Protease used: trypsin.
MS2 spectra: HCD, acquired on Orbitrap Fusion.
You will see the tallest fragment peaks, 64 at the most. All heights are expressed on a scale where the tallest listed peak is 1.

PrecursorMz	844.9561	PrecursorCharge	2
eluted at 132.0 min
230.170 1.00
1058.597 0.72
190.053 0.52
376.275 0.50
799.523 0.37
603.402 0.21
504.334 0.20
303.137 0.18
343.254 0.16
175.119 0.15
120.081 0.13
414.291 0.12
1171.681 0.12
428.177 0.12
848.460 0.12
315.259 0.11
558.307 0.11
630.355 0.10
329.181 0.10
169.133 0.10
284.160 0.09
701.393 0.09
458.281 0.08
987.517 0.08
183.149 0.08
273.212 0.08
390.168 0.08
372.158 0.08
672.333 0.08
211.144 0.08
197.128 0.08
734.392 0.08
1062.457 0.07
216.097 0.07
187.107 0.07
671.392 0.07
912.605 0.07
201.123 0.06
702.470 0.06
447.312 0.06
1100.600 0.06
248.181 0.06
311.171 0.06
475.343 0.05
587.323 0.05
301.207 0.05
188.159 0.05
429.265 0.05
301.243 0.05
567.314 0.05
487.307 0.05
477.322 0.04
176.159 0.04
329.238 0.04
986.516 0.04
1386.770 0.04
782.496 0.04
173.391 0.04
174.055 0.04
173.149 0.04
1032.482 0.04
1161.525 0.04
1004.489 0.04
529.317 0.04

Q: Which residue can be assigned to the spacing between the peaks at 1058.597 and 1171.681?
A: The spacing comes out at 113.084. That corresponds to leucine or isoleucine (L/I), residue mass 113.084.

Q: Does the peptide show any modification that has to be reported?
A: Yes: acetylation on the N-terminus and oxidation on M1.

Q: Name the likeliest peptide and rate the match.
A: (ac)-M(ox)LSQLPLFAGGEIVR
Probability correct: 99%

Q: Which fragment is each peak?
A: 120.081 immonium F, 175.119 y1, 190.053 b1, 303.137 b2, 311.171 int LSQ-H2O, 329.181 int LSQ, 372.158 b3-H2O, 390.168 b3, 567.314 b5-CH4SO, 630.355 y6, 701.393 y7, 848.460 y8, 1058.597 y10, 1171.681 y11, 1386.770 y13

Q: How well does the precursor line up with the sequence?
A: +0.5 ppm, based on a calculated m/z of 844.9556.

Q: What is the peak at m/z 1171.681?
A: mz=1171.681; ion=y11; description=the last 11 residues (LPLFAGGEIVR), charge 1+